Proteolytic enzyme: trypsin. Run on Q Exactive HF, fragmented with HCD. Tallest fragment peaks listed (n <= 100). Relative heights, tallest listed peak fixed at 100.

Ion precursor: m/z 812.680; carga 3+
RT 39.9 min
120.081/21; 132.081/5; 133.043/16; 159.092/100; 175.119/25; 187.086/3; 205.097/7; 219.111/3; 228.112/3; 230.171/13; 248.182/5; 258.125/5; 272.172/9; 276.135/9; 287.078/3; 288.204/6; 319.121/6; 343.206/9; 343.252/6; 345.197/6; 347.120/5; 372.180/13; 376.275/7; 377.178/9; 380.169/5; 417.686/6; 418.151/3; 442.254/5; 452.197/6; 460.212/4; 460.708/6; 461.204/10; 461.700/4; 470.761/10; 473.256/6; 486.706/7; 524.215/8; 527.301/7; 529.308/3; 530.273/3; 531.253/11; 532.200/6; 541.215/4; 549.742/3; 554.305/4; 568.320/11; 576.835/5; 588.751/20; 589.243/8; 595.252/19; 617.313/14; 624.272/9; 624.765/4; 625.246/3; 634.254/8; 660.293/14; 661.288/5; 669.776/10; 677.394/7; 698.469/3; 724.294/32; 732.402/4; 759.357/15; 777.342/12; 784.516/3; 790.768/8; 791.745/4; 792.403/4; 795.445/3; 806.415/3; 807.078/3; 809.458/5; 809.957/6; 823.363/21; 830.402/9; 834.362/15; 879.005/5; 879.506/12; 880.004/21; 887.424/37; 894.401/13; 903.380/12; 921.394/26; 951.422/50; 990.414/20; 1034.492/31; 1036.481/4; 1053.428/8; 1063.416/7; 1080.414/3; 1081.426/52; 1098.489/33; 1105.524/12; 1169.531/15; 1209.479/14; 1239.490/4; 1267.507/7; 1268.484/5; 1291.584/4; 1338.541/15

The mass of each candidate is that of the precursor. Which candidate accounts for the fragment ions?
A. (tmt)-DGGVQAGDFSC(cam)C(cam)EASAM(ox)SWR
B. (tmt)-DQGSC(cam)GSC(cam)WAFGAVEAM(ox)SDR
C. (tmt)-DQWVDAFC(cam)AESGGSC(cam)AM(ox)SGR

B, peptide (tmt)-DQGSC(cam)GSC(cam)WAFGAVEAM(ox)SDR.

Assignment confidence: very high, 99%
Marked peaks:
y1: 175.119
y3: 377.178
y4: 524.215
y5: 595.252
y6: 724.294
y7: 823.363
y8: 894.401
y9: 951.422
y10: 1098.489
y11: 1169.531
b1: 345.197
b2: 473.256
b3: 530.273
b4: 617.313
b5: 777.342
b6: 834.362
b7: 921.394
b8: 1081.426
b9: 1267.507
b10: 1338.541
y5-CH4SO: 531.253
y6-CH4SO: 660.293
y8-CH4SO: 830.402
y9-CH4SO: 887.424
y10-CH4SO: 1034.492
y11-CH4SO: 1105.524
b7-H2O: 903.380
b8-H2O: 1063.416
a8: 1053.428
int(FG): 205.097
int(AF): 219.111
int(WA): 258.125
int(AFG): 276.135
int(C(cam)W-CO): 319.121
int(C(cam)W): 347.120
imm(F): 120.081
imm(C(cam)): 133.043
imm(W): 159.092
cleaved tag: 230.171